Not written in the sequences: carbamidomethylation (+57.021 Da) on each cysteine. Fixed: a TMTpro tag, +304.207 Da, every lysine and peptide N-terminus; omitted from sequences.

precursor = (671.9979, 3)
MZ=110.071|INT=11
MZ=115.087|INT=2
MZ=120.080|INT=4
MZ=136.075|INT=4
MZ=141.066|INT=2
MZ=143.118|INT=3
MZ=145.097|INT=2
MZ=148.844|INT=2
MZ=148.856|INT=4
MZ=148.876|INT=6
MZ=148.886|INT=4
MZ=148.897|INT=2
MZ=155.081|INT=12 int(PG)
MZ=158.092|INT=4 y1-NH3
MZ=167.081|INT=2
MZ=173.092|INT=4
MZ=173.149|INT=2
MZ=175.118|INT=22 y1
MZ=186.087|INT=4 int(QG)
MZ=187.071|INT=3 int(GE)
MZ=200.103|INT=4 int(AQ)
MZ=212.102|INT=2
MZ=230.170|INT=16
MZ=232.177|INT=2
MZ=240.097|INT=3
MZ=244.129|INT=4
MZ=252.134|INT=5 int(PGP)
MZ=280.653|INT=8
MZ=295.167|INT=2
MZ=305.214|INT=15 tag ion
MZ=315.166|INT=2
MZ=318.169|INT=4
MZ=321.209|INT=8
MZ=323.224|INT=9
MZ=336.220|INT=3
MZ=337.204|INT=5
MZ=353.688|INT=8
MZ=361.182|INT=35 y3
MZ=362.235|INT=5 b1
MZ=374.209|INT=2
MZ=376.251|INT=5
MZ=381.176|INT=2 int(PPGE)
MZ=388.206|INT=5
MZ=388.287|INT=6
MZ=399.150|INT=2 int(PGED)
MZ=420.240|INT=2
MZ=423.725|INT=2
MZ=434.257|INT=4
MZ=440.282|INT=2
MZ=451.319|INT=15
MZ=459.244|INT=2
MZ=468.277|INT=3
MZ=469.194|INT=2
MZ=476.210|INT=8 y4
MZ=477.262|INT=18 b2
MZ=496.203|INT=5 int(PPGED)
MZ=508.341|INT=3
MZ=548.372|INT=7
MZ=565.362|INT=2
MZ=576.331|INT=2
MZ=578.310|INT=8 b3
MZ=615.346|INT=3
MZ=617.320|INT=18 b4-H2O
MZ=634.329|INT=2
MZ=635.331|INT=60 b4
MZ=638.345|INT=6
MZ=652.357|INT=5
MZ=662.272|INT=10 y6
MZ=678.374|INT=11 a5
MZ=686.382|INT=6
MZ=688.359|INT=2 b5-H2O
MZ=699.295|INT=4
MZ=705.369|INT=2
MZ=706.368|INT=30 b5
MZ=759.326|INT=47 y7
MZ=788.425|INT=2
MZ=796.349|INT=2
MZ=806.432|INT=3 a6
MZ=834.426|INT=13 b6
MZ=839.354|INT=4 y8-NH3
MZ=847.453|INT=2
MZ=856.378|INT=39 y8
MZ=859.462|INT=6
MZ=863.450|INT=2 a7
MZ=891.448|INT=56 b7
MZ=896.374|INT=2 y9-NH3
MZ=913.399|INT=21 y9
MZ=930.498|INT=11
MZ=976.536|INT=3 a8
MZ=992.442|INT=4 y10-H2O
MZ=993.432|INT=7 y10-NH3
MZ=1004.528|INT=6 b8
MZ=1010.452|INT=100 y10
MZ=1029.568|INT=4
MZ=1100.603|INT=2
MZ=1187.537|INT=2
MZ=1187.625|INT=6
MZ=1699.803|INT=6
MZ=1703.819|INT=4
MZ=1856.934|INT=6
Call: GDTGAQGLPGPPGEDGER (confidence 99%)
Formula: C77[13C]7H133N23[15N]2O32
Calculated monoisotopic mass: 2012.9724 Da
Precursor mass error: -0.3 ppm
Intensity explained: 68%
From protein: Collagen alpha-2(XI) chain (Col11a2, Q64739)
Species: Mus musculus
Measured neutral mass: 2012.972 Da

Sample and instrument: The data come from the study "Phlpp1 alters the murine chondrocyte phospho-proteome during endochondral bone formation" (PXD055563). Derived from Mus musculus. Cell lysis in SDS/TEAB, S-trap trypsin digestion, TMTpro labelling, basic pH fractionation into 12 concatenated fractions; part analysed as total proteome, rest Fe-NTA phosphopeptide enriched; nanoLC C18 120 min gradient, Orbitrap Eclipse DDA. Recorded for this sample: material: chondrocytes; extract: total protein (unenriched); fraction: 09. Digestion was done with trypsin.